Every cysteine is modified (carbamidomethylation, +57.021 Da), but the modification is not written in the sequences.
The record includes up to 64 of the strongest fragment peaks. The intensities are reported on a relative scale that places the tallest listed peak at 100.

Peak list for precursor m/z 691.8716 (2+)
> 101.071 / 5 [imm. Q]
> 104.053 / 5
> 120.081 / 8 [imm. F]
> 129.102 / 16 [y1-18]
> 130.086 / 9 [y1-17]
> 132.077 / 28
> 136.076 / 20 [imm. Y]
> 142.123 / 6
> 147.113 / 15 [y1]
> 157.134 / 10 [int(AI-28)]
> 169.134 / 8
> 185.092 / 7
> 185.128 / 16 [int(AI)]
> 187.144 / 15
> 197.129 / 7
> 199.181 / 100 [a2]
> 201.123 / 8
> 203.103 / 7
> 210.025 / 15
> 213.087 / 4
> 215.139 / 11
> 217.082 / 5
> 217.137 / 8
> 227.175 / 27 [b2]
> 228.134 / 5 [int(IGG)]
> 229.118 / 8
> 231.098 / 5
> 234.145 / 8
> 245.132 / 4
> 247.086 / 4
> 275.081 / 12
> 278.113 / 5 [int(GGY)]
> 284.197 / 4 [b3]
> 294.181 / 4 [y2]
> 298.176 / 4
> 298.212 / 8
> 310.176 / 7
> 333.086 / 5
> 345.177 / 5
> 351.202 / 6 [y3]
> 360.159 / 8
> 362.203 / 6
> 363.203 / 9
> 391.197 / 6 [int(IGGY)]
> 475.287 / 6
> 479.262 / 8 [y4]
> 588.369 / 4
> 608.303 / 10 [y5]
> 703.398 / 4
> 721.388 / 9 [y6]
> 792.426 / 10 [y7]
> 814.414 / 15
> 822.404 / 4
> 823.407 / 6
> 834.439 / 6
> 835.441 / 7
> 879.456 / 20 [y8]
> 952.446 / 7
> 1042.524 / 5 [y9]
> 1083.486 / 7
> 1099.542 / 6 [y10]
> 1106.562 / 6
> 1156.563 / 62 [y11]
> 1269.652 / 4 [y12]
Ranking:
#1 IIGGYSAIEQGFK - very strong, 99%
Chemical formula: C64H99N15O19
Explained intensity: 57%
Order taken from the database: none

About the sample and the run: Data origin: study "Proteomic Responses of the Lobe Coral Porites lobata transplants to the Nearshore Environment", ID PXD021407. Taxonomy: Porites lobata. Conditions of this sample: material: coral fragment; extract: host S9 post-mitochondrial protein fraction, tryptic digest. The protease used was trypsin. The instrument was Q Exactive, and the fragmentation method was HCD.